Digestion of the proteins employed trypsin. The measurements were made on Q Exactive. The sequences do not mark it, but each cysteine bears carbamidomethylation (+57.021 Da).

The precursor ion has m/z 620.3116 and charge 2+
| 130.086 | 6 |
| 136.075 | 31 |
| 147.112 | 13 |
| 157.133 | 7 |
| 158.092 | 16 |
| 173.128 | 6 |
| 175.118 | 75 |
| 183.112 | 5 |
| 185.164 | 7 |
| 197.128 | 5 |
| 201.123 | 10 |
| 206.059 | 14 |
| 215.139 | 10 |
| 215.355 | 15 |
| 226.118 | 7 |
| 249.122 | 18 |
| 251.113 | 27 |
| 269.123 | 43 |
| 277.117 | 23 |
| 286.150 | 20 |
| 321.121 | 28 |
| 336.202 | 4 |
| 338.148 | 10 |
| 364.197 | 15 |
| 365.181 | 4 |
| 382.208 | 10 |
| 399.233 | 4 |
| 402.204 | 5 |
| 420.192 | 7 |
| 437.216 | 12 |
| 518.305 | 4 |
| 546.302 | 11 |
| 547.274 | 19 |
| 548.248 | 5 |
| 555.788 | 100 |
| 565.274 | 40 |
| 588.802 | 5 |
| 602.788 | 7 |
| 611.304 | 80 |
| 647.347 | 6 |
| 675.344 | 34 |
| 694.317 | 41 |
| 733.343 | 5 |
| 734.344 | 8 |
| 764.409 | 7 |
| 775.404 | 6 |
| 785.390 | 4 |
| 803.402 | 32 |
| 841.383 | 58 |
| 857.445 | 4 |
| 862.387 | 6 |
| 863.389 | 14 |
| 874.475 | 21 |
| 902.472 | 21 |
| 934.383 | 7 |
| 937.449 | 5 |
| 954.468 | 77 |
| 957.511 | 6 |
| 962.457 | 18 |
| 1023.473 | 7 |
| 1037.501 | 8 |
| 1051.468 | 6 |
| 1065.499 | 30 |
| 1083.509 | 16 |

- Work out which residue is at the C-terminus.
  Arginine (R)

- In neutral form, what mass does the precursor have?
  1238.609 Da = 2 × (m/z − 1.00728).

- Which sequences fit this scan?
  ERLFEQVM[Dioxidation]R, 90%

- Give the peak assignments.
  555.788 → y8(2+)
611.304 → precursor-18(2+)
954.468 → y7
175.118 → y1
841.383 → y6
269.123 → b2-17
694.317 → y5
565.274 → y4
675.344 → b5
803.402 → b6
1065.499 → b8
321.121 → y2-17
277.117 → FE internal
902.472 → b7
874.475 → a7
286.150 → b2
547.274 → y8-17(2+)
249.122 → FE-28 internal
158.092 → y1-17
437.216 → y3
546.302 → b4
338.148 → y2
382.208 → b3-17
1037.501 → a8
420.192 → y3-17
647.347 → a5
775.404 → a6
548.248 → y4-17
937.449 → y7-17
402.204 → b6(2+)
785.390 → b6-18
518.305 → a4
399.233 → b3

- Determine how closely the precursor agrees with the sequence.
  Since the calculated m/z is 620.3112, the error works out to +0.7 ppm.